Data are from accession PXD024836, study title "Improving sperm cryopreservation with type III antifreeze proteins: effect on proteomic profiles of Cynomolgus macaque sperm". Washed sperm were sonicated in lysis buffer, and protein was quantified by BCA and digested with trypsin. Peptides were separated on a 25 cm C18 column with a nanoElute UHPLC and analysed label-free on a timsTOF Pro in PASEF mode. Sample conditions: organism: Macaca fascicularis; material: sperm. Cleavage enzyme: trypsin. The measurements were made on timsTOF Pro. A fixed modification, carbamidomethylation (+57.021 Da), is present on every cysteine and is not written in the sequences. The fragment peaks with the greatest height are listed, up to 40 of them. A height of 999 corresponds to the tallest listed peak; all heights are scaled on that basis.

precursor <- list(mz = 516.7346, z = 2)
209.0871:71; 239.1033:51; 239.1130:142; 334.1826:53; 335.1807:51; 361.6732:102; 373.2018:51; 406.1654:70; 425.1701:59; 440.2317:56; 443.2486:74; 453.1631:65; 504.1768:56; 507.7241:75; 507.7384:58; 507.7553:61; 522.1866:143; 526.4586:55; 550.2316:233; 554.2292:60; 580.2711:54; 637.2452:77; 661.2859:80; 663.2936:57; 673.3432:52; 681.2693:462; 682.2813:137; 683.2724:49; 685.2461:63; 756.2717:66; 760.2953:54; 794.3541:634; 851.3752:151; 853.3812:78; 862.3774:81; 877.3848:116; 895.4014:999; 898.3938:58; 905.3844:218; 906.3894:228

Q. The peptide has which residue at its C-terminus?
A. Arginine, i.e. R.

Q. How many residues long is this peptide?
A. The peptide has 8 residues.

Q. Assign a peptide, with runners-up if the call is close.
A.
1. HTIMNCTR 0.99

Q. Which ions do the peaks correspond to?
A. 550.2316 y4; 681.2693 y5; 794.3541 y6; 895.4014 y7; 239.1130 b2; 877.3848 y7-H2O; 334.1826 b3-H2O; 507.7241 parent-H2O^2+

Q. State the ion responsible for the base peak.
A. Peak m/z 895.4014 -> y7: the last 7 residues (TIMNCTR), charge 1+.

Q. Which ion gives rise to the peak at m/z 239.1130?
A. What appears at m/z 239.1130 is b2, namely the first 2 residues (HT), charge 1+.

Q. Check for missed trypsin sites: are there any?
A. Zero.